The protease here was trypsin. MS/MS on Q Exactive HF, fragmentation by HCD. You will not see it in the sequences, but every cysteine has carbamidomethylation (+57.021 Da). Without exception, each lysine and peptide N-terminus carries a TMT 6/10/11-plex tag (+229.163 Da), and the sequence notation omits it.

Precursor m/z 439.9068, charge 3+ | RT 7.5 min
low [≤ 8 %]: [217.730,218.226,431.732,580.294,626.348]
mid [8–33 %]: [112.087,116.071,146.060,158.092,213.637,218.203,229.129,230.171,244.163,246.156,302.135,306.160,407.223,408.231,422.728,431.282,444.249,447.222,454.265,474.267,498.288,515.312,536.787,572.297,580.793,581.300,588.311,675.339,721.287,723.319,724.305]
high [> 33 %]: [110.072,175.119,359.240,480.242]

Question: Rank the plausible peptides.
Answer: REQSNDIAR
Confidence in the match: confident

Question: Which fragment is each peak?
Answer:
y(1): 175.119
y(2): 246.156
y(3): 359.240
y(4): 474.267
y(5): 588.311
y(6): 675.339
b(2): 515.312
b(5)^2: 422.728
b(6)^2: 480.242
b(7)^2: 536.787
b(8)^2: 572.297
y(1)-17: 158.092
y(2)-17: 229.129
b(2)-17: 498.288
b(3)-17: 626.348
immonium R-17: 112.087
intact tag: 230.171

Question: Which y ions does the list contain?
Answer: y1, y2, y3, y4, y5 and y6.